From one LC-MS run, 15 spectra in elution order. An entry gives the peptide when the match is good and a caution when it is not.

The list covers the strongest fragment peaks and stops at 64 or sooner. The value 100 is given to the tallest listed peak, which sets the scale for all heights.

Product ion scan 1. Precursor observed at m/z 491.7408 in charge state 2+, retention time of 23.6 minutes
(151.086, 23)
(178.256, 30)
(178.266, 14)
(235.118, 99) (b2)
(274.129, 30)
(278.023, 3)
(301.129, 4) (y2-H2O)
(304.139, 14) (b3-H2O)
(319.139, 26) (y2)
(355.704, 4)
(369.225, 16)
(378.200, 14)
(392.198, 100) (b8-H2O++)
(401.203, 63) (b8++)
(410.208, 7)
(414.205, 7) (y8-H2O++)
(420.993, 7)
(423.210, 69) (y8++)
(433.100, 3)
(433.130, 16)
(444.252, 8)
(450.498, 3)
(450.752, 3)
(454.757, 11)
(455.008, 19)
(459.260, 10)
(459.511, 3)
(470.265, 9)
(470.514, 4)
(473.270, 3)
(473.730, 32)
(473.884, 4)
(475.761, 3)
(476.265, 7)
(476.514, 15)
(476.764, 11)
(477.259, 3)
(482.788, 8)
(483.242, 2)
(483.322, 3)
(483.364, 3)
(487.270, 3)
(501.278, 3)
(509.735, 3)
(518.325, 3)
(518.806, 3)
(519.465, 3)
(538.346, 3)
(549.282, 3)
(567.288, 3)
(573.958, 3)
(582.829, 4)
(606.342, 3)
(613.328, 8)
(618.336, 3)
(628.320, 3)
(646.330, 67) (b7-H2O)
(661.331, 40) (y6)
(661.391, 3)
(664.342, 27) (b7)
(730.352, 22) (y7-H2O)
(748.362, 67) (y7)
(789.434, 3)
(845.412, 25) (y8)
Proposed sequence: HPSGTALHY
Estimated confidence: almost certain, 99%
Chemical formula: C44H63N13O13; Matched intensity: 62%; Protein's organism: Homo sapiens; Precursor neutral mass: 981.467 Da

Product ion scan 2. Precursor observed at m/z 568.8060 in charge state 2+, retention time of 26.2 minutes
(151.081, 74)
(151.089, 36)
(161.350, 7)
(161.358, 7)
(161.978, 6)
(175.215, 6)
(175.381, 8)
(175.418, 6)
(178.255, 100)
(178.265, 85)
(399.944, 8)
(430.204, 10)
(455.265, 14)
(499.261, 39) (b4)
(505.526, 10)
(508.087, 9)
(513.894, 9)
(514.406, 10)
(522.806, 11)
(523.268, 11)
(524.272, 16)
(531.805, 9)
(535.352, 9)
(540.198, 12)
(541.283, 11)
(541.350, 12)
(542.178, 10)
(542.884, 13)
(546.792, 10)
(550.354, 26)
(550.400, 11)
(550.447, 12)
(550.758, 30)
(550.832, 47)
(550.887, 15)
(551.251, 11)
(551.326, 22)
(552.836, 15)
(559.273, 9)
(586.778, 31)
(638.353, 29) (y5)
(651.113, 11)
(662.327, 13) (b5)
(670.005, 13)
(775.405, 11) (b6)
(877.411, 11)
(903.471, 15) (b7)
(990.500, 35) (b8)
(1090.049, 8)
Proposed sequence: RVQDYIQSK
Estimated confidence: highly likely, 90%
Chemical formula: C49H81N15O16; Matched intensity: 15%; Protein's organism: Homo sapiens; Precursor neutral mass: 1135.597 Da

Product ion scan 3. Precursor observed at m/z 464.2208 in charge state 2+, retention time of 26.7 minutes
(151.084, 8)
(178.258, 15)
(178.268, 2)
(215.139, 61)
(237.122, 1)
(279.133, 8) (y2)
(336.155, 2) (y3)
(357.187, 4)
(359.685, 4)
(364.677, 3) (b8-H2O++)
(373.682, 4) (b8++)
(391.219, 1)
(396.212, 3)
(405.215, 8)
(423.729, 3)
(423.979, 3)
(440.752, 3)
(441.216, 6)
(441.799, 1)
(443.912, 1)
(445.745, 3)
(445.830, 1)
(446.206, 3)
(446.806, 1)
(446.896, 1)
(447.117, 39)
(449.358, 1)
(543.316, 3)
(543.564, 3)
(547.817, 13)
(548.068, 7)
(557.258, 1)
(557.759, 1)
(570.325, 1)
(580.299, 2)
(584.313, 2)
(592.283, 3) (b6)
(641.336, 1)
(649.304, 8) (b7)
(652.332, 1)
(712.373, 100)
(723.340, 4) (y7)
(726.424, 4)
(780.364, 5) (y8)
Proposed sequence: FGGRSSGPY
Estimated confidence: highly likely, 90%
Chemical formula: C41H58N12O13; Matched intensity: 11%; Precursor neutral mass: 926.427 Da
Probable second peptide in the scan: AERVGAGAPV (2+), giving 215.139 is y2 | 357.187 is b3 | 570.325 is y7 | 584.313 is b6 | 641.336 is b7 | 712.373 is b8 | 726.424 is y8

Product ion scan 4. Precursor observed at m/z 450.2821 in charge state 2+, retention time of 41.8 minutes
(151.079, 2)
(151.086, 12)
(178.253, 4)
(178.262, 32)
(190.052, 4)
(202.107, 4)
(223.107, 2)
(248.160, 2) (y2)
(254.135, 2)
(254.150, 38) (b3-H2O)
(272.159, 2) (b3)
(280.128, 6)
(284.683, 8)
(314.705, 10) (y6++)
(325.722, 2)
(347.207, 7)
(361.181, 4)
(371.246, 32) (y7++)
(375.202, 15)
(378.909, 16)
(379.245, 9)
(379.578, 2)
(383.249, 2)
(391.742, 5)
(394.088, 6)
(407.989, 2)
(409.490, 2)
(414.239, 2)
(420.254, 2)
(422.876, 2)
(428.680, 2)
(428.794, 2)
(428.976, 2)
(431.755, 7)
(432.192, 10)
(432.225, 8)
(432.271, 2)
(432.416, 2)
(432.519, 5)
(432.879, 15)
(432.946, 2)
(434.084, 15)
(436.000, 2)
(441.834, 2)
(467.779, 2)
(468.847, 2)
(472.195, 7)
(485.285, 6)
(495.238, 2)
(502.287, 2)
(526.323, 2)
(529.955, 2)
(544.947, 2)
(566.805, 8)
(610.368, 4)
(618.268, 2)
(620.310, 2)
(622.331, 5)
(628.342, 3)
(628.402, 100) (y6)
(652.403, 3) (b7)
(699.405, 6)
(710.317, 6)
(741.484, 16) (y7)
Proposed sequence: ASLPLAVTK
Estimated confidence: highly likely, 90%
Chemical formula: C41H74N10O12; Matched intensity: 41%; Protein's organism: Homo sapiens; Precursor neutral mass: 898.550 Da

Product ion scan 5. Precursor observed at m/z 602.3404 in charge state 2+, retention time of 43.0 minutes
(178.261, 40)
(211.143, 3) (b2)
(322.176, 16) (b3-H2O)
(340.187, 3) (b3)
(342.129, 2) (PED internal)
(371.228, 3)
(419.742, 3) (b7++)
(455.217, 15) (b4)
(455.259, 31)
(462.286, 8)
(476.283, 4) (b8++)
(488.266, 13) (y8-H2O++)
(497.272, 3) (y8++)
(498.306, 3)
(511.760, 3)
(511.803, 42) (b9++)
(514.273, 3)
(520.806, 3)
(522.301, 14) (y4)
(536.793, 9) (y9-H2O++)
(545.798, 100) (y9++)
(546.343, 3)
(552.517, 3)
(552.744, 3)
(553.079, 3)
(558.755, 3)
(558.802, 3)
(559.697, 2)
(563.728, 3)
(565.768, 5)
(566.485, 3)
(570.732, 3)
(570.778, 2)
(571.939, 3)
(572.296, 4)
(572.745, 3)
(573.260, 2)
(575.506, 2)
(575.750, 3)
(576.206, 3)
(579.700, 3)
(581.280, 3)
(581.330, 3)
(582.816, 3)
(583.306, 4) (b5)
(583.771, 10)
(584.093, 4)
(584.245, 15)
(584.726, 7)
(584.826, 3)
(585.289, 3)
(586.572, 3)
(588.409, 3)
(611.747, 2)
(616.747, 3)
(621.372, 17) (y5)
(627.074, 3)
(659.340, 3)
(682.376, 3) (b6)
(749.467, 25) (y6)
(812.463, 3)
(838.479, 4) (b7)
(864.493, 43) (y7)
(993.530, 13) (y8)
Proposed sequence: LPEDKVRIAY
Estimated confidence: almost certain, 99%
Chemical formula: C55H90N14O16; Matched intensity: 60%; Protein's organism: Homo sapiens; Precursor neutral mass: 1202.666 Da

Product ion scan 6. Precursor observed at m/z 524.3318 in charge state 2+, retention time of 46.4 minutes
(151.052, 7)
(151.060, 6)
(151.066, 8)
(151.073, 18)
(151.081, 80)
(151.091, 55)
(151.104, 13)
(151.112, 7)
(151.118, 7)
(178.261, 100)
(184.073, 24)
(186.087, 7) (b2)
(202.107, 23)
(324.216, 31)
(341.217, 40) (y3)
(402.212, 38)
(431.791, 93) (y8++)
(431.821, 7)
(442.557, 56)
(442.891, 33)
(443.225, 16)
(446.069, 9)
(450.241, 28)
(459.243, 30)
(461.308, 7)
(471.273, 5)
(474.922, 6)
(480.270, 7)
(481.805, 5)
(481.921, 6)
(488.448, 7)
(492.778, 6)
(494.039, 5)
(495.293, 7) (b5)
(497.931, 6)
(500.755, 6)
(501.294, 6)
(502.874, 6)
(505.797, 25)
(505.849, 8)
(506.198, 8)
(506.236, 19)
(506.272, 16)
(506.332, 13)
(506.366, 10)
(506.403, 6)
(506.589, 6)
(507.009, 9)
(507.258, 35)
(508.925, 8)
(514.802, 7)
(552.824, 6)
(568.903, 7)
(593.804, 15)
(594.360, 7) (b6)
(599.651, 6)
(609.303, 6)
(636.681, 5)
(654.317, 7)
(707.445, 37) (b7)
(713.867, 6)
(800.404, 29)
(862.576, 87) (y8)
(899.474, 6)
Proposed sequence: GQPLVVIPPK
Estimated confidence: highly likely, 90%
Chemical formula: C50H86N12O12; Matched intensity: 23%; Protein's organism: Homo sapiens; Precursor neutral mass: 1046.649 Da

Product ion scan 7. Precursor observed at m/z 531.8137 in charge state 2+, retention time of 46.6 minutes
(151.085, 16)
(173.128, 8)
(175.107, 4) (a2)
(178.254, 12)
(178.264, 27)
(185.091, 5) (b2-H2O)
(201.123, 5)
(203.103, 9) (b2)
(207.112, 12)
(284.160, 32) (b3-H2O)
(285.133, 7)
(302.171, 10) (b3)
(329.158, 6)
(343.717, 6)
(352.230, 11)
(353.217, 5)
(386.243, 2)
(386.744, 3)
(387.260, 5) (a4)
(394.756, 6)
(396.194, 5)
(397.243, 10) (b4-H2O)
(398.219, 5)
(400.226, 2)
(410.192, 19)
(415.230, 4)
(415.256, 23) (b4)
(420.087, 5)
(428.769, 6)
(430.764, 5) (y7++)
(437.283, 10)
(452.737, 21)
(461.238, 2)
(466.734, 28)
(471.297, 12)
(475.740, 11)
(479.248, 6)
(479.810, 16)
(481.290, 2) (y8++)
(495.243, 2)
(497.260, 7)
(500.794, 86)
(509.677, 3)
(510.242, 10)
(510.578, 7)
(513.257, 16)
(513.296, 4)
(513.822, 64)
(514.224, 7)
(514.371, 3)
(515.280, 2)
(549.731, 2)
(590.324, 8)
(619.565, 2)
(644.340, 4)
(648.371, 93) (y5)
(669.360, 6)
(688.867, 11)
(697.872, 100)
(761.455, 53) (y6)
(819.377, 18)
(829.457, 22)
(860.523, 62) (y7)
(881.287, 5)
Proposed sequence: TTVLPLYQK
Estimated confidence: almost certain, 98%
Chemical formula: C50H83N11O14; Matched intensity: 32%; Protein's organism: Homo sapiens; Precursor neutral mass: 1061.613 Da

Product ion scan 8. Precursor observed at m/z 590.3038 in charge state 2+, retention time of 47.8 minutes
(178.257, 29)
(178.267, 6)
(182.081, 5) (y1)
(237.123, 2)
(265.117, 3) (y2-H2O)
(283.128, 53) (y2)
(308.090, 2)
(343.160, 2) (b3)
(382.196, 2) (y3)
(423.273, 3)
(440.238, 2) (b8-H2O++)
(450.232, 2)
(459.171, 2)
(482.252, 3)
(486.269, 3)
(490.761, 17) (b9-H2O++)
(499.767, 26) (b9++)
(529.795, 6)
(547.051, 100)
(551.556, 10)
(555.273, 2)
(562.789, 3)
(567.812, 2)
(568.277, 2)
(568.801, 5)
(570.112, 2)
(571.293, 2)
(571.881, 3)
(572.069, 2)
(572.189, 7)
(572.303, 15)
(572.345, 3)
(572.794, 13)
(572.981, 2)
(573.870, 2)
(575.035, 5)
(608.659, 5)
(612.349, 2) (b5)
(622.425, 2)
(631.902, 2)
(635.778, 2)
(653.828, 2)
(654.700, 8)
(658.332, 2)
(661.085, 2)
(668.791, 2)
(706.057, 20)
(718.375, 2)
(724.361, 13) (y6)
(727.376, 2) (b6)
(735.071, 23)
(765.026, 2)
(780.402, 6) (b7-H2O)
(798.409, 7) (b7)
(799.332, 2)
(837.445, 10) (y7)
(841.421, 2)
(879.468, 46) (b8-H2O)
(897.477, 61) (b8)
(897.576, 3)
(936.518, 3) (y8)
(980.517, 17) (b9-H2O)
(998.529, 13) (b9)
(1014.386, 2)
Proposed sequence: ENVIRDAVTY
Estimated confidence: almost certain, 99%
Chemical formula: C51H82N14O18; Matched intensity: 47%; Protein's organism: Homo sapiens; Precursor neutral mass: 1178.593 Da

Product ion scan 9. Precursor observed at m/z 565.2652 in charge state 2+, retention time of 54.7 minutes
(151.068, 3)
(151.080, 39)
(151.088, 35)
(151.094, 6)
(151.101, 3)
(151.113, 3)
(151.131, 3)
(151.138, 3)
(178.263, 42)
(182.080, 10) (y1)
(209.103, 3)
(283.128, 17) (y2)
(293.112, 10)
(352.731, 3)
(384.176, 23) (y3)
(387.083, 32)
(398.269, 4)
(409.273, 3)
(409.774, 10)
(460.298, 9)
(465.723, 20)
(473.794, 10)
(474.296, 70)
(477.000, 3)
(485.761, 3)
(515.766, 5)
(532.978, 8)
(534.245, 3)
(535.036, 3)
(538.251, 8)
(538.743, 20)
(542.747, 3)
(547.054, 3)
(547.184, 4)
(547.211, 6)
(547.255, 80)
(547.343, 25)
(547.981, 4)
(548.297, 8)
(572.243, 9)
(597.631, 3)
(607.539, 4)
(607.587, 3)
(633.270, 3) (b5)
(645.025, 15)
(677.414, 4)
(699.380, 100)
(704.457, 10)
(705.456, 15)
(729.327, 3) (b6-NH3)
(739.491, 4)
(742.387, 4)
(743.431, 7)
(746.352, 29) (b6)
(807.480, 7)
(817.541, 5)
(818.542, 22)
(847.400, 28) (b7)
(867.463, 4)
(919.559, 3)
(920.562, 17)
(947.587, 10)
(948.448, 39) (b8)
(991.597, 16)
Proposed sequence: QPM[Oxidation]PYLTTY
Estimated confidence: almost certain, 98%
Chemical formula: C52H76N10O16S; Matched intensity: 17%; Protein's organism: Homo sapiens; Precursor neutral mass: 1128.516 Da

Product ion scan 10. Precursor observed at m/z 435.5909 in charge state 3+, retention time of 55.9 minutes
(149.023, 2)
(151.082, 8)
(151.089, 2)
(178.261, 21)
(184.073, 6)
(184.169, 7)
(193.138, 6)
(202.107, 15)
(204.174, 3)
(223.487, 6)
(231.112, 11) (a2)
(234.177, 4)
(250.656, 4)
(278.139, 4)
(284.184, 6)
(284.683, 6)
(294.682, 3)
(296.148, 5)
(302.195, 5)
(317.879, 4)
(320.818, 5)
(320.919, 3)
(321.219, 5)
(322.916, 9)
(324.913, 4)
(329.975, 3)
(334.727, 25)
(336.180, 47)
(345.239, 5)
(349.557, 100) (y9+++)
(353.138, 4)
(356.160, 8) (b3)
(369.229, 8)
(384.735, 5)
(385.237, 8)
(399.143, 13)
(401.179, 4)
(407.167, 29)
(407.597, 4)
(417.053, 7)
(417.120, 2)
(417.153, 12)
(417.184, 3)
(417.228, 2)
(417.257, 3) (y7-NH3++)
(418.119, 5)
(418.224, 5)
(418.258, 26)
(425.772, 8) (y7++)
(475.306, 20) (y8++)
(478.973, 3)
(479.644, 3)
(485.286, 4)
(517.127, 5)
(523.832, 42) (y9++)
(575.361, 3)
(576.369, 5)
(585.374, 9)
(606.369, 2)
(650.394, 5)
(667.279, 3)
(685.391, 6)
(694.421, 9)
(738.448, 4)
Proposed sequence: [Gln->pyro-Glu]-QFPVGRVHRLL
Estimated confidence: highly likely, 90%
Chemical formula: C61H97N19O13; Matched intensity: 31%; Precursor neutral mass: 1303.751 Da

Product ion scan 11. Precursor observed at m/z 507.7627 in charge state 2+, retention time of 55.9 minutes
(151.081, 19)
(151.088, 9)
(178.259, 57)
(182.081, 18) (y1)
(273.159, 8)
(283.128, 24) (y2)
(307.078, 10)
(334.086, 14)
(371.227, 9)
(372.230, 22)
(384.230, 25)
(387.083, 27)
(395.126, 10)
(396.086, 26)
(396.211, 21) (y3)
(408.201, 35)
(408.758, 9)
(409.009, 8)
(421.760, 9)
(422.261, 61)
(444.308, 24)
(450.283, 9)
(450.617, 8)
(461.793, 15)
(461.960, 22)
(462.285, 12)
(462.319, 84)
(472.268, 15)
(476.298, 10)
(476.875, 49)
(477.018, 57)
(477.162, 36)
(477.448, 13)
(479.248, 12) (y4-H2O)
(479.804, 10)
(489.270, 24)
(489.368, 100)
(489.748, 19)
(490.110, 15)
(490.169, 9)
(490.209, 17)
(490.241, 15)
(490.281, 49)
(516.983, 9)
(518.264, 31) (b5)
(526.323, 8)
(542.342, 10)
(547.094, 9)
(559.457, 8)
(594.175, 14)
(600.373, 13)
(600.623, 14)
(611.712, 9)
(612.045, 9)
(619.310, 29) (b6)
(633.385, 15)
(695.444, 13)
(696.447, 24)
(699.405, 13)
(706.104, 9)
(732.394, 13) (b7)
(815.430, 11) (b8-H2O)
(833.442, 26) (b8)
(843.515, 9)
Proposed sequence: VATM[Oxidation]VTLTY
Estimated confidence: more likely than not, 65%
Could also be: SLSMLSITY [less likely, 15%]; SSMLISLTY [less likely, 10%]
More than one sequence is compatible with the scan.
Precursor neutral mass: 1013.511 Da

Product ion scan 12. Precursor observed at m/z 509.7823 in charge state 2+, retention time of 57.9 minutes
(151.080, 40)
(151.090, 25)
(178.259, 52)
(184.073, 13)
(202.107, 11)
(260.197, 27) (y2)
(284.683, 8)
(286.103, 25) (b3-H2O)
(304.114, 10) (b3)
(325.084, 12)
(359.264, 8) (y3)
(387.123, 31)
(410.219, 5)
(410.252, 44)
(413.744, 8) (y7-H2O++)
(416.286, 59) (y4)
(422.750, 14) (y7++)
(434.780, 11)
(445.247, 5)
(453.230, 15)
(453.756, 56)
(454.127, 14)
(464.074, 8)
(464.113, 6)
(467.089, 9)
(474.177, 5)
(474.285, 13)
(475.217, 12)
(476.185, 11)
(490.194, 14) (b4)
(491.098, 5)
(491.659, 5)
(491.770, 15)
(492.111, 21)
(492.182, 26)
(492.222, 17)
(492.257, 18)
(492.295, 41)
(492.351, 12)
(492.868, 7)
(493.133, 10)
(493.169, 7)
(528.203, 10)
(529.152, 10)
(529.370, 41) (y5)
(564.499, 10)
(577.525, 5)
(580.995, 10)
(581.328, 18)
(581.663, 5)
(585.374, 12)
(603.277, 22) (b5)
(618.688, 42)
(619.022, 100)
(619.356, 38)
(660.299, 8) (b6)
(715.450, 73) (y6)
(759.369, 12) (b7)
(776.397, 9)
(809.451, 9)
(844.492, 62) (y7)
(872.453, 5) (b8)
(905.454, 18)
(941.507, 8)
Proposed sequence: SSEWLGVLK
Estimated confidence: almost certain, 99%
Chemical formula: C47H75N11O14; Matched intensity: 30%; Protein's organism: Homo sapiens; Precursor neutral mass: 1017.550 Da

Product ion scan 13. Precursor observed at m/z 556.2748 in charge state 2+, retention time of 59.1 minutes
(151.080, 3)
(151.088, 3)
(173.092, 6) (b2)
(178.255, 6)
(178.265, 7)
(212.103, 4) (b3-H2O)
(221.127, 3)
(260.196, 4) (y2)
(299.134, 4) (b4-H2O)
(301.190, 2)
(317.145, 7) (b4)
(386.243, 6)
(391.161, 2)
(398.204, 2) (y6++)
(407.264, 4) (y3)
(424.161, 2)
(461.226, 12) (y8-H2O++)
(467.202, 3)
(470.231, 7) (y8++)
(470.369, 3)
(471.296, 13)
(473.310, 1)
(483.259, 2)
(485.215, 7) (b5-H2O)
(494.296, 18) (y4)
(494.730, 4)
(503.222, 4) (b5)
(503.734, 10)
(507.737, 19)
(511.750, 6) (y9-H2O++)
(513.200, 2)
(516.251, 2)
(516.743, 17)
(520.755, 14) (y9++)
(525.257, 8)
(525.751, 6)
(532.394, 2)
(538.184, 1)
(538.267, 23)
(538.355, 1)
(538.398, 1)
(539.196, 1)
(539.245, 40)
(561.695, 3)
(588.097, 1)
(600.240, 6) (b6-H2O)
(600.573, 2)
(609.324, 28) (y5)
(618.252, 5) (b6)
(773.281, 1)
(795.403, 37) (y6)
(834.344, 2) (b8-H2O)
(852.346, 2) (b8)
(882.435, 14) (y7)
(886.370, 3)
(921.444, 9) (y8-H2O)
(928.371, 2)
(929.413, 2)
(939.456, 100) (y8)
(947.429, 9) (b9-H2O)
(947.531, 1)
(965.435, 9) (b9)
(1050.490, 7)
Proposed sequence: ATGSWDSFLK
Estimated confidence: almost certain, 99%
Chemical formula: C51H74N12O16; Matched intensity: 60%; Precursor neutral mass: 1110.535 Da

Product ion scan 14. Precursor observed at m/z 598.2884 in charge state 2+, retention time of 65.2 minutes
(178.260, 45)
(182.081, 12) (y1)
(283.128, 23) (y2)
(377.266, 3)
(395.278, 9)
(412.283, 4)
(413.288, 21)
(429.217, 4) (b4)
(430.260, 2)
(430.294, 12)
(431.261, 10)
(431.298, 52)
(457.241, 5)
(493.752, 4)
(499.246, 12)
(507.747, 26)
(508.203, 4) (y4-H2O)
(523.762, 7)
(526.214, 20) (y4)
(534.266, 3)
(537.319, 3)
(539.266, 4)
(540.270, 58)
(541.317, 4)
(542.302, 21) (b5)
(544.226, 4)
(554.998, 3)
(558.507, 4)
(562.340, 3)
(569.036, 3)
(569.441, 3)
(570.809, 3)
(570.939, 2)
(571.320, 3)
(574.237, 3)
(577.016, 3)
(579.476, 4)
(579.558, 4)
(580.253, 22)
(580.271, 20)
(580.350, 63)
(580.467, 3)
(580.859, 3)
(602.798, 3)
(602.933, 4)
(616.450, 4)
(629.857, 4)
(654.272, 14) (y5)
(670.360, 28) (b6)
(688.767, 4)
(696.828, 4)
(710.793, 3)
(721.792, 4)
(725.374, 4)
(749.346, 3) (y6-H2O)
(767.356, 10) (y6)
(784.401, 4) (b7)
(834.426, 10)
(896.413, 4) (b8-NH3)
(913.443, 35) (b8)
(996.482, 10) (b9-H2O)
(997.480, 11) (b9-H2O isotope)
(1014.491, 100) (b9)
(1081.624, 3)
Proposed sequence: MPSILQNETY
Estimated confidence: almost certain, 99%
Chemical formula: C52H82N12O18S; Matched intensity: 38%; Protein's organism: Homo sapiens; Precursor neutral mass: 1194.562 Da

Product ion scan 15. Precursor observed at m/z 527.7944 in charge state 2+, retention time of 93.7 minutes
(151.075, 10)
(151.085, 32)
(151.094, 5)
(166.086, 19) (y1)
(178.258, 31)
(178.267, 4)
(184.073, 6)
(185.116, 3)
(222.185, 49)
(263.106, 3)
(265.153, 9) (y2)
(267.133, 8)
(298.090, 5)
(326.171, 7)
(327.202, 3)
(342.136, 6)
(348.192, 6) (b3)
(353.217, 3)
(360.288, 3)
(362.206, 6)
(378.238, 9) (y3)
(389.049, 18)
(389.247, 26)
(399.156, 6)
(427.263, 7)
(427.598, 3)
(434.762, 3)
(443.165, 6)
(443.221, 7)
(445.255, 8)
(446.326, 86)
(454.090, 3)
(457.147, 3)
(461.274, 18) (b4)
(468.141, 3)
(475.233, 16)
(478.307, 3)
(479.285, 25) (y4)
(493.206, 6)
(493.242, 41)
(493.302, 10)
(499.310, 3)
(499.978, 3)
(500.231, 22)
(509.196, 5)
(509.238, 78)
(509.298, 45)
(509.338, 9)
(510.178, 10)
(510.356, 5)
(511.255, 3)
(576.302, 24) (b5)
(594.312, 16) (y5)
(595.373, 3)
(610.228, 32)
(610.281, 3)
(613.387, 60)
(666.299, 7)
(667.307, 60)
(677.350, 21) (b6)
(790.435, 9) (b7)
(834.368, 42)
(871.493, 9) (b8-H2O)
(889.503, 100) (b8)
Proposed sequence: AYILDTLVF
Estimated confidence: almost certain, 99%
Chemical formula: C52H79N9O14; Matched intensity: 24%; Protein's organism: Homo sapiens; Precursor neutral mass: 1053.574 Da

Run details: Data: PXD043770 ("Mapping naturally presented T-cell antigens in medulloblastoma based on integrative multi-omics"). Biological source: Homo sapiens. Immunopeptidomics atlas of medulloblastoma: HLA class I and class II peptides were immunoprecipitated from tumors of patients and sequenced by LC-MS/MS to find tumor-associated antigens, compared against a benign immunopeptidome database and integrated with transcriptomic and epigenetic data. Each tumor gives HLA class I and, for some, class II eluates, often with repeated injections. Proteolytic digestion was not part of the sample preparation. Tandem mass spectra were obtained on Orbitrap Fusion Lumos by means of CID fragmentation.